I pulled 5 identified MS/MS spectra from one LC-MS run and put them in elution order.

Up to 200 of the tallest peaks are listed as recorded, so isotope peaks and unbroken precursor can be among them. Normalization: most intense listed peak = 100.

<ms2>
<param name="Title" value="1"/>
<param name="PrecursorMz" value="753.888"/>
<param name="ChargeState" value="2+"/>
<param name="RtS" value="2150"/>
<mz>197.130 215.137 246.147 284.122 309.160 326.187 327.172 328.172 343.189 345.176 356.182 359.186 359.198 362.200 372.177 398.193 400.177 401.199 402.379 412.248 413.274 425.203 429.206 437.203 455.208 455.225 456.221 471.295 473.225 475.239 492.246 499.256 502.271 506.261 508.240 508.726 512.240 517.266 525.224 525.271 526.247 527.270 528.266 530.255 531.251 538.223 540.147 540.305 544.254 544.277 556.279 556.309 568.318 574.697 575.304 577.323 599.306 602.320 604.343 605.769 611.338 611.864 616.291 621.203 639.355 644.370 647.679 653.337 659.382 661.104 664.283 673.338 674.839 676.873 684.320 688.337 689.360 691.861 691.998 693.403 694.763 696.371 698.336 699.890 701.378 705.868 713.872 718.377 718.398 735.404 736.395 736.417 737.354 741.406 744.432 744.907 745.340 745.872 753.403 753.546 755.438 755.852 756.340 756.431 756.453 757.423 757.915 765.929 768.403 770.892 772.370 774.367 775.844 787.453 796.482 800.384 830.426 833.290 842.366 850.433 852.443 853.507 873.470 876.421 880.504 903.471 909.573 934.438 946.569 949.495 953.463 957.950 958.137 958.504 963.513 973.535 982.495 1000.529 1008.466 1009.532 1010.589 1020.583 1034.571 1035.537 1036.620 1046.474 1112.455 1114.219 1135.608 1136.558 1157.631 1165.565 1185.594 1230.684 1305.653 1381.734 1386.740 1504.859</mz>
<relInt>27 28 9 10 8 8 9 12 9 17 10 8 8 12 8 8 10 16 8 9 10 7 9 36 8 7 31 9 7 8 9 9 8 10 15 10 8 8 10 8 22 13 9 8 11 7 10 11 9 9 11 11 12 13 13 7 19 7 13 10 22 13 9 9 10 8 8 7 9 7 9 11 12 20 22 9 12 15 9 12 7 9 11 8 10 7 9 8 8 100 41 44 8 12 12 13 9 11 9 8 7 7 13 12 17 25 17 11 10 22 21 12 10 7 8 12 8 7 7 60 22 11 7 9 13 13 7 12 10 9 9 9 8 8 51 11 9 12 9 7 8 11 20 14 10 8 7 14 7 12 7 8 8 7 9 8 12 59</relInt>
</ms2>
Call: EIETALDPIYQSK
Conf.: confident
Formula: C67H107N15O24
Order not fixed by the main ion series: I2-E3, P8-I9, Q11-K13
Identified fragments:
ion	m/z
y3	362.200
y4	525.271
y6	735.404
y7	850.433
y8	963.513
y9	1034.571
y10	1135.608
y12^2+	689.360
b3	372.177
b4	473.225
b5	544.254
b7	772.370
b9	982.495
y3-NH3	345.176
y4-NH3	508.240
y6-NH3	718.377
y6-H2O^2+	359.198
b4-H2O	455.208
b5-H2O	526.247
a2	215.137
internal-TALD	401.199
internal-IYQS	492.246

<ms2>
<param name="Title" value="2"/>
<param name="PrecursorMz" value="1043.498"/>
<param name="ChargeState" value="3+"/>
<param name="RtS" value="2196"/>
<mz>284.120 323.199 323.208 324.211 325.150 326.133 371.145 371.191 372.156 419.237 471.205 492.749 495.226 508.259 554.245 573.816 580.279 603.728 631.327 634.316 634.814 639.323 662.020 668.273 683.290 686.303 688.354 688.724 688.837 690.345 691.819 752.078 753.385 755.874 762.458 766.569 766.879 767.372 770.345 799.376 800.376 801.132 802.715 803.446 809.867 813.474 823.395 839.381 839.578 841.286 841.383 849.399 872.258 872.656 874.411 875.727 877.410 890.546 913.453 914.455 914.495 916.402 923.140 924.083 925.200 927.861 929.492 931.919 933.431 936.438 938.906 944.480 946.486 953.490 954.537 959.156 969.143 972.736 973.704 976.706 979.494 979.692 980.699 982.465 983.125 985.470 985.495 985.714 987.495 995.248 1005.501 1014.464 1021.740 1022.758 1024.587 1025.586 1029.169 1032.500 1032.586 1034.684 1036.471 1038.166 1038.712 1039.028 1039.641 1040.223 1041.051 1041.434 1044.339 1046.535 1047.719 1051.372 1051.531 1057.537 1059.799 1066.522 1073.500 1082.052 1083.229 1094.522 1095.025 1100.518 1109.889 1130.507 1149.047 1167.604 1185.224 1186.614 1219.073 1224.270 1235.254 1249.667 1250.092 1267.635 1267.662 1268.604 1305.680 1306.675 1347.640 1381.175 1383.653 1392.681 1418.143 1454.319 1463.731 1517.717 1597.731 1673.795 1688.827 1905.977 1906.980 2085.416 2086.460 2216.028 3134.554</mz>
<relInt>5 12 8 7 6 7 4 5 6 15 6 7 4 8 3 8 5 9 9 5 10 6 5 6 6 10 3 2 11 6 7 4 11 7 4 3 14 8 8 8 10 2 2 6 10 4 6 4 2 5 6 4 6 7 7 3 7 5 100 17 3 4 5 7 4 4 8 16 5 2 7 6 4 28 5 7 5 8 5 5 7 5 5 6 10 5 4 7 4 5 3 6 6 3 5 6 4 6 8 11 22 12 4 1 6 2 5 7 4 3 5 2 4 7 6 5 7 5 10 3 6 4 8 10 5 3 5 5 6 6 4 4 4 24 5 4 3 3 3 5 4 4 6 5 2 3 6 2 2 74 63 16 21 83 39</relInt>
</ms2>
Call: SPGEPPKPGPASASDGVSQDPWAPQGPDPFR
Conf.: probable
Formula: C138H202N38O46
Order not fixed by the main ion series: S1-P10, S12-D15, G16-V17, S18-Q19, P21-W22, P24-Q25, P27-D28, P29-R31
Identified fragments:
ion	m/z
y3	419.237
y5	631.327
y6	688.354
y8	913.453
y9^2+	492.749
y11	1267.635
y11^2+	634.316
y12^2+	691.819
y14	1597.731
y14^2+	799.376
y16^2+	877.410
b10	944.480
b11^2+	508.259
b23	2216.028
internal-PPK	323.208
y8 13C	914.455

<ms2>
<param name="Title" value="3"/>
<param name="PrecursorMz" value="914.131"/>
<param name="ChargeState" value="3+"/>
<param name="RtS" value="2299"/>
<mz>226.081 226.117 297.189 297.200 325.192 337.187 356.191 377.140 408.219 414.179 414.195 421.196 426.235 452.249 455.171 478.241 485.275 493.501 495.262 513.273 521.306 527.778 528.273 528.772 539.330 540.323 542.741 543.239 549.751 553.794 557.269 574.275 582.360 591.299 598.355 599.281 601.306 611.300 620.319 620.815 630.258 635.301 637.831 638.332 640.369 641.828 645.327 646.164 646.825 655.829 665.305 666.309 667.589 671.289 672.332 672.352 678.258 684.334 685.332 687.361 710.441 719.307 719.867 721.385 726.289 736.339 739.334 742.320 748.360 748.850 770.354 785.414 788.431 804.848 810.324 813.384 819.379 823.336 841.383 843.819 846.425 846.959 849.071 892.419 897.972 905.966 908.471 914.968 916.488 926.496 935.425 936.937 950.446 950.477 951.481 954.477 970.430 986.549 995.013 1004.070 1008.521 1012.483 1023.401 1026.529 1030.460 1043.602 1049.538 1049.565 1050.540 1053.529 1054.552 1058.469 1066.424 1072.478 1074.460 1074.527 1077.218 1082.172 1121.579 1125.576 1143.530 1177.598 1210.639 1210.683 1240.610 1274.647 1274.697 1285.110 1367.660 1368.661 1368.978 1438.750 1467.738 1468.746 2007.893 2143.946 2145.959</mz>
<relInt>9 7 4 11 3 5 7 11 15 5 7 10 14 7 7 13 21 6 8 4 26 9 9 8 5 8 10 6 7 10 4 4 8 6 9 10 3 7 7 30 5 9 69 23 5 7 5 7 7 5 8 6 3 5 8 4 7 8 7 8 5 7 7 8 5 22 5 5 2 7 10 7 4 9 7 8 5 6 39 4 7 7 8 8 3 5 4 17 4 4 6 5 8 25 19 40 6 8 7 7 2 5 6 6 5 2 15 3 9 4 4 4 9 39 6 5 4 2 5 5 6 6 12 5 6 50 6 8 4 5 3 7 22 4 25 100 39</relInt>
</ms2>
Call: FHEQEAVIVADAGVPGAVTIATNM[Oxidation]AGR
Conf.: confident
Formula: C118H190N34O39S
Order not fixed by the main ion series: F1-E3, Q4-E5, A10-A12, G16-A17, T19-I20, T22-R27
Identified fragments:
ion	m/z
y6	665.305
y7	736.339
y9	950.477
y10	1049.538
y12	1177.598
y13	1274.647
y13^2+	637.831
y14^2+	687.361
b3	414.179
b5	671.289
b6	742.320
b7	841.383
b7^2+	421.196
b8	954.477
b9	1053.529
b12^2+	655.829
b13	1367.660
b13^2+	684.334
b17^2+	846.425
y6-CH4SO	601.306
y7-NH3	719.307
y22-H2O^2+	1026.529
b10-H2O^2+	553.794
b11-H2O^2+	611.300
b12-H2O^2+	646.825
parent-NH3^3+	908.471
internal-PGAVT	426.235
y13^2+ 13C	638.332
y6 13C	666.309
y9 13C	951.481
y10 13C	1050.540
b13 13C	1368.661

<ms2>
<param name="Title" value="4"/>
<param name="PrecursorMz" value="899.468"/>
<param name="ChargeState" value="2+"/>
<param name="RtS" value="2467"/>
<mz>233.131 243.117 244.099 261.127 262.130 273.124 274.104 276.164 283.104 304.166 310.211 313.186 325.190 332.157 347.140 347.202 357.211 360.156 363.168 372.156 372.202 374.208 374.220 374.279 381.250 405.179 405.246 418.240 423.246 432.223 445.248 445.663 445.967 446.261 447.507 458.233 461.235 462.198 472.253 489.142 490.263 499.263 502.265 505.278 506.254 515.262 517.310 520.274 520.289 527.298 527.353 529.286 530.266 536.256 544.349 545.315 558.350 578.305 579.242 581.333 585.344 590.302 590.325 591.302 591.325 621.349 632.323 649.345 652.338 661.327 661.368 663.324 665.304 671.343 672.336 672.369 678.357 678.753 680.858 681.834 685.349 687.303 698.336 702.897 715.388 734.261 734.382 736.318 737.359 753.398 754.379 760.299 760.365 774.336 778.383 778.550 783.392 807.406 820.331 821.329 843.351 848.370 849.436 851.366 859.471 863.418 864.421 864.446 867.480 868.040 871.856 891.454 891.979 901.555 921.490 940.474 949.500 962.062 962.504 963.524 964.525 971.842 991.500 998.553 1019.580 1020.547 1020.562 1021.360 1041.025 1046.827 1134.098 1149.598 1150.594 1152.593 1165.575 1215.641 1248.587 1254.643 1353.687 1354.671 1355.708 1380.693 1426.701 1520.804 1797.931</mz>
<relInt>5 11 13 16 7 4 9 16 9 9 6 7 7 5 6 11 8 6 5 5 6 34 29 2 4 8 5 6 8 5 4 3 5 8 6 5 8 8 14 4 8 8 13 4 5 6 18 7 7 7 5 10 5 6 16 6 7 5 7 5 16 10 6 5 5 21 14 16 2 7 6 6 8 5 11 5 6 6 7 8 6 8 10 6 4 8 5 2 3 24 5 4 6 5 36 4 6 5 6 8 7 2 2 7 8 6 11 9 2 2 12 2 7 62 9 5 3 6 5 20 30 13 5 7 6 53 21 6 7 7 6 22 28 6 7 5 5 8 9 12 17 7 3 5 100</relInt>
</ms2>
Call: LM[Oxidation]LAGFEGPIYATAATR
Conf.: confident
Formula: C81H128N20O24S
Order not fixed by the main ion series: L1-M2, P9-I10, A12-T13, T16-R17
Identified fragments:
ion	m/z
y2	276.164
y3	347.202
y4	418.240
y6	590.325
y7	753.398
y9	963.524
y10	1020.547
y11	1149.598
y13	1353.687
b2	261.127
b3	374.208
b4	445.248
b5	502.265
b6	649.345
b7	778.383
b13	1380.693
y8-NH3	849.436
y15-NH3	1520.804
b2-H2O	243.117
b3-CH4SO	310.211
b4-CH4SO	381.250
b7-H2O	760.365
b12-CH4SO	1215.641
a2	233.131
parent	1797.931
internal-AGFE	405.179
y11 13C	1150.594

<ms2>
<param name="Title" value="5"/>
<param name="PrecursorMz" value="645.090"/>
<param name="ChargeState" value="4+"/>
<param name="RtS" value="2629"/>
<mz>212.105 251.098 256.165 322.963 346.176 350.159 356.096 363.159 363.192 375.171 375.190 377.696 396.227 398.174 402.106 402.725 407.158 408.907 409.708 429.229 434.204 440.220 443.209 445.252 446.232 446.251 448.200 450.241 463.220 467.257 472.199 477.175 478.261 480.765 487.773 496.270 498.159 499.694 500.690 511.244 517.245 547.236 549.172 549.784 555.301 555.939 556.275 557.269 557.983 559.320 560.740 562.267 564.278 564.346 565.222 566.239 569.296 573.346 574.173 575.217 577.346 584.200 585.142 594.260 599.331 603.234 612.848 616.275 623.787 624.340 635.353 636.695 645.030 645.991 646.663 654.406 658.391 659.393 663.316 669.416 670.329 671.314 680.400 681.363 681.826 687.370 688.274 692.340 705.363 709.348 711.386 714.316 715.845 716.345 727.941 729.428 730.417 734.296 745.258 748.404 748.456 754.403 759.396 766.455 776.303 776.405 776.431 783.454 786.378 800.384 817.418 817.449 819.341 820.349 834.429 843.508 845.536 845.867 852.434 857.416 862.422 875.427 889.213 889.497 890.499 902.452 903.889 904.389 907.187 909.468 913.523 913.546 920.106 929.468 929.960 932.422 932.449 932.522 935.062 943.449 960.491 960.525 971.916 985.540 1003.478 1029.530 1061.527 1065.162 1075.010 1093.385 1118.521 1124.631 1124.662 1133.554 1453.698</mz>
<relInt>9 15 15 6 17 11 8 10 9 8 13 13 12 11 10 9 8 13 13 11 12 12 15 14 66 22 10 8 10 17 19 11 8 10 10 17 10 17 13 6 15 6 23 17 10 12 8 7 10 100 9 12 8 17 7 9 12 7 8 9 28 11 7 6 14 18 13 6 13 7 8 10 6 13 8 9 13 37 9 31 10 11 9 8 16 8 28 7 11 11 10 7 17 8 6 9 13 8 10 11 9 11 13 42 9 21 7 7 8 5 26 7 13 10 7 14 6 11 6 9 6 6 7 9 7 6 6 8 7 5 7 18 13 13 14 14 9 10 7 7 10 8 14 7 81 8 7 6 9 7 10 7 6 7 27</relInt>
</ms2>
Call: KHPNVEALASSGFDPNALAVLAEAR
Conf.: probable
Formula: C113H181N33O36
Order not fixed by the main ion series: K1-E6, S10-D14, P15-N16, A17-L18, A22-R25
Identified fragments:
ion	m/z
y4	446.232
y5	559.320
y6	658.391
y7	729.428
y9	913.546
y11	1124.631
b6	705.363
b7	776.405
b8	889.497
b8^2+	445.252
b9	960.525
b9^2+	480.765
b14	1453.698
b19^2+	960.491
b21^3+	711.386
b6-H2O	687.370
b10-H2O	1029.530
internal-ALA	256.165
internal-PNAL	396.227
internal-SGFD	407.158
b8 13C	890.499

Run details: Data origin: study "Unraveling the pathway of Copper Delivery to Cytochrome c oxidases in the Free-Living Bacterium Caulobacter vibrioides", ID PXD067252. The specimen is from Caulobacter vibrioides NA1000. The sample: strain: NA1000; material: whole cells. Protease for the digest: trypsin. The measurements were made on timsTOF Pro.